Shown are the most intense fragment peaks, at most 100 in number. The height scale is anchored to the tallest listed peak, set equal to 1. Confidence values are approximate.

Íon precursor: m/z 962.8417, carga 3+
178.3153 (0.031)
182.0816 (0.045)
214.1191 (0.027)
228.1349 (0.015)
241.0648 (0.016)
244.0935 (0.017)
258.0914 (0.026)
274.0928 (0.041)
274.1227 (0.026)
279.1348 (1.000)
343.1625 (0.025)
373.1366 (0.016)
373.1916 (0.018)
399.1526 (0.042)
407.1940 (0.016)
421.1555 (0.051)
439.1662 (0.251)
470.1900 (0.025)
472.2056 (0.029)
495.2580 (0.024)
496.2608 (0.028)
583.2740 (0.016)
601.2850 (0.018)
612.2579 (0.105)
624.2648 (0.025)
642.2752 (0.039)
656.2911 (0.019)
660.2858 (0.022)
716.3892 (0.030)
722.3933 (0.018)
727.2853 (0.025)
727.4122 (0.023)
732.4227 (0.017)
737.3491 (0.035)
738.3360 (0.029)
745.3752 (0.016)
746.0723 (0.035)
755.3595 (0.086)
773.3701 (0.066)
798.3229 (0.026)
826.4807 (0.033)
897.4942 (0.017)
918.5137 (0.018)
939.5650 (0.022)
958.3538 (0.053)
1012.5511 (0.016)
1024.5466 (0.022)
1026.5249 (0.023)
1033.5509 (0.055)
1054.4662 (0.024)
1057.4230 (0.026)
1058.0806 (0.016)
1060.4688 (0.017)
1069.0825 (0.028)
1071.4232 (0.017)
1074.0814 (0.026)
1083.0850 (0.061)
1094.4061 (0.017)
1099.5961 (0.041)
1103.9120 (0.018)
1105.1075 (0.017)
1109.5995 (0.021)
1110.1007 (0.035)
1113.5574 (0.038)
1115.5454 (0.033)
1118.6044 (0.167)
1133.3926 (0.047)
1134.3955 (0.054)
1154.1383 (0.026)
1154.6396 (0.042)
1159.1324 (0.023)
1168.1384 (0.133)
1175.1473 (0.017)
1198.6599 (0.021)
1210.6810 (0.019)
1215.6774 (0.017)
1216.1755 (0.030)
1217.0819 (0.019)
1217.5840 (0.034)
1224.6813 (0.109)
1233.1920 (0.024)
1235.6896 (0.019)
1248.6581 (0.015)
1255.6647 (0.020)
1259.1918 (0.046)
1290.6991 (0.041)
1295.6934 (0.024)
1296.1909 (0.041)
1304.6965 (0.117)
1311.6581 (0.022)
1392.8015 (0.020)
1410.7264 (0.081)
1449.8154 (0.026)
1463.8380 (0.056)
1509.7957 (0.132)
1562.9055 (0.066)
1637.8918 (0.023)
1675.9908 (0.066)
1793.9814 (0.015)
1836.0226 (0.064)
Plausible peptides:
- VNEESTIPRSPTVVKGVAGGSVAVLC[+57.0215]PY, secure
Backbone bonds with an ion: 19 of 27
Taxon: Homo sapiens
Marked peaks: 182.0816: y(1); 279.1348: y(2); 439.1662: y(3); 214.1191: b(2); 343.1625: b(3); 472.2056: b(4); 660.2858: b(6); 773.3701: b(7); 1026.5249: b(9); 1113.5574: b(10); 1311.6581: b(12); 1410.7264: b(13); 1509.7957: b(14); 1637.8918: b(15); 1793.9814: b(17); 897.4942: b(17)++; 1033.5509: b(21)++; 1083.0850: b(22)++; 1118.6044: b(23)++; 1168.1384: b(24)++; 1224.6813: b(25)++; 1304.6965: b(26)++; 421.1555: y(3)-H2O; 1105.1075: y(22)-H2O++; 642.2752: b(6)-H2O; 755.3595: b(7)-H2O; 1024.5466: b(21)-H2O++; 1074.0814: b(22)-H2O++; 1109.5995: b(23)-H2O++; 1110.1007: b(23)-NH3++; 1159.1324: b(24)-H2O++; 1215.6774: b(25)-H2O++; 1216.1755: b(25)-NH3++; 1295.6934: b(26)-H2O++; 1296.1909: b(26)-NH3++; 745.3752: a(7); 228.1349: internal GVA; 244.0935: internal NE; 258.0914: internal C[+57.0215]P; 274.1227: internal LC[+57.0215]; 373.1366: internal NEE; 373.1916: internal VLC[+57.0215]

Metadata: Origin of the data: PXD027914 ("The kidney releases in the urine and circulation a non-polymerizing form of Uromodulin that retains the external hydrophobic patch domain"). The sample originates from Homo sapiens. Conditions of this sample: method: Orbitrap Fusion Lumos, chymotrypsin digest, EThcD. Protease for the digest: chymotrypsin. Ions fragmented via HCD.